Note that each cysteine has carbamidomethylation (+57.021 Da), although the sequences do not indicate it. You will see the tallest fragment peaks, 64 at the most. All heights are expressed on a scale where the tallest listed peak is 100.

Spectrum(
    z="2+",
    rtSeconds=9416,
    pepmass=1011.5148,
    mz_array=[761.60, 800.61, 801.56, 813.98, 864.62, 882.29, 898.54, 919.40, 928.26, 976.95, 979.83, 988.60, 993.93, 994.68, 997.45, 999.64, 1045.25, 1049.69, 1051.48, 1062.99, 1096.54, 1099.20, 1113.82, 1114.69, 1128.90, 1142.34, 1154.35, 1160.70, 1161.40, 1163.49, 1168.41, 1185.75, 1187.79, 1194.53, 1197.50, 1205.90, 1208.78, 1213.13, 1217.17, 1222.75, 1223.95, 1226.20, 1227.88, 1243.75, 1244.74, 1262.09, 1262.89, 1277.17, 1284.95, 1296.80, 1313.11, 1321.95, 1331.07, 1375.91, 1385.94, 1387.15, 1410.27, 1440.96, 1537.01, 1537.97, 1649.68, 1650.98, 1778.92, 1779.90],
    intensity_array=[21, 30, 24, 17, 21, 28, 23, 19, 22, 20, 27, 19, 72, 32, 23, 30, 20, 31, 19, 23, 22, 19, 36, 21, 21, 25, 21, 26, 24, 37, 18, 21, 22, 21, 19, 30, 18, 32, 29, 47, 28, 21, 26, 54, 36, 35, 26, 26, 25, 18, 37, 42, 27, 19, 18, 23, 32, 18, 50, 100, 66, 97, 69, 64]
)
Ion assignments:
| m/z | ion |
|---|---|
| 761.60 | y6 |
| 1222.75 | y10 |
| 1321.95 | y11 |
| 1650.98 | y14 |
| 800.61 | b7 |
| 1537.01 | b13 |
| 1778.92 | b15 |
| 1243.75 | b11-H2O |
| 1244.74 | b11-H2O isotope |
| 1779.90 | b15 isotope |
Best candidate: [Delta:H(2)C(2)]-VFVTEVVCDSVQFLEPK, high
Bond coverage: 6 of 16
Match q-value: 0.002
Source protein: Single-stranded DNA-binding protein (NWMN_0358, A0A0H3K684)
Protein positions: 90-106
Organism: Staphylococcus aureus
Order not fixed by the main ion series: V1-V3, T4-V6, C8-V11, Q12-F13, L14-E15, P16-K17

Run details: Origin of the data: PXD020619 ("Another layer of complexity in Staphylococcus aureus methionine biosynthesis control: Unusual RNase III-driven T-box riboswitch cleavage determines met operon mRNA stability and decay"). The origin of the sample is Staphylococcus aureus subsp. aureus str. Newman. Recorded for this sample: strain: Newman; material: cells; medium: chemically defined medium without methionine; treatment: methionine addition after methionine deprivation; dose: 10 mM methionine; time: 240 min after methionine addition; method: Orbitrap Elite, label-free. The digest was prepared with trypsin. Ion dissociation was performed by CID. Expect fragment mass errors of up to 0.5 m/z.